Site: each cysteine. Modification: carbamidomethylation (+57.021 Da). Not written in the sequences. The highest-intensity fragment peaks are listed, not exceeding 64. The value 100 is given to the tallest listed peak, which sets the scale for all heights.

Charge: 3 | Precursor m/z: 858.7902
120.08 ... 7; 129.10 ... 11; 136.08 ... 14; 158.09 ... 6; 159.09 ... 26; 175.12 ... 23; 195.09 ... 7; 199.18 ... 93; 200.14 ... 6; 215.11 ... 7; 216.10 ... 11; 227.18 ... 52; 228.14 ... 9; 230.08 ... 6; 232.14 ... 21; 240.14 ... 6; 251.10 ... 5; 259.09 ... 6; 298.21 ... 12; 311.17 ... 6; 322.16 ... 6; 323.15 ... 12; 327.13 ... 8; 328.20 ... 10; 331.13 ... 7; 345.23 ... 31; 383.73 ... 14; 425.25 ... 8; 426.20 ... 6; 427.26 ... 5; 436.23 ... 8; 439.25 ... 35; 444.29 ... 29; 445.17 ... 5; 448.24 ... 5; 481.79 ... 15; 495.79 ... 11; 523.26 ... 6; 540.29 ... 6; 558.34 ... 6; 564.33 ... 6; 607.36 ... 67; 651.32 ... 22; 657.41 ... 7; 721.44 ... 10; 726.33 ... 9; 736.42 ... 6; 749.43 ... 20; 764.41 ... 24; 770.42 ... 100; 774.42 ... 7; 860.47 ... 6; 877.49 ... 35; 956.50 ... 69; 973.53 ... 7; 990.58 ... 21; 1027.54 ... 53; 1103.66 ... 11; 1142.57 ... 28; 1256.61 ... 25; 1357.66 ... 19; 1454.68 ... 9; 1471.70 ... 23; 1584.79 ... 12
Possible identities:
  LLAEKGHQILNTNDAWYYVLGR	very high, 99%
Calculated monoisotopic mass: 2573.3391 Da | Precursor error: +3.8 ppm | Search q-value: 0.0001 | Stretches of unproven order: K5-H7
Fragment ions:
120.08 ... 7 ?; 129.10 ... 11 ?; 136.08 ... 14 imm. Y; 158.09 ... 6 y1-NH3; 159.09 ... 26 imm. W; 175.12 ... 23 y1; 195.09 ... 7 GH internal; 199.18 ... 93 a2; 200.14 ... 6 LN-CO internal; 215.11 ... 7 y2-NH3; 216.10 ... 11 NT internal; 227.18 ... 52 b2; 228.14 ... 9 LN internal; 230.08 ... 6 ND internal; 232.14 ... 21 y2; 240.14 ... 6 ?; 251.10 ... 5 ?; 259.09 ... 6 ?; 298.21 ... 12 b3; 311.17 ... 6 ?; 322.16 ... 6 ?; 323.15 ... 12 GHQ internal; 327.13 ... 8 YY internal; 328.20 ... 10 y3-NH3; 331.13 ... 7 TND internal; 345.23 ... 31 y3; 383.73 ... 14 ?; 425.25 ... 8 ?; 426.20 ... 6 YYV internal; 427.26 ... 5 b4; 436.23 ... 8 GHQI internal; 439.25 ... 35 b8²⁺; 444.29 ... 29 y4; 445.17 ... 5 NTND internal; 448.24 ... 5 ?; 481.79 ... 15 ?; 495.79 ... 11 b9²⁺; 523.26 ... 6 ?; 540.29 ... 6 ?; 558.34 ... 6 ?; 564.33 ... 6 ?; 607.36 ... 67 y5; 651.32 ... 22 ?; 657.41 ... 7 ?; 721.44 ... 10 a7; 726.33 ... 9 ?; 736.42 ... 6 ?; 749.43 ... 20 b7; 764.41 ... 24 ?; 770.42 ... 100 y6; 774.42 ... 7 b14²⁺; 860.47 ... 6 b8-NH3; 877.49 ... 35 b8; 956.50 ... 69 y7; 973.53 ... 7 ?; 990.58 ... 21 b9; 1027.54 ... 53 y8; 1103.66 ... 11 b10; 1142.57 ... 28 y9; 1256.61 ... 25 y10; 1357.66 ... 19 y11; 1454.68 ... 9 y12-NH3; 1471.70 ... 23 y12; 1584.79 ... 12 y13

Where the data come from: Digestion of the proteins employed trypsin. Spectra were acquired by HCD fragmentation; the instrument was Orbitrap Fusion Lumos.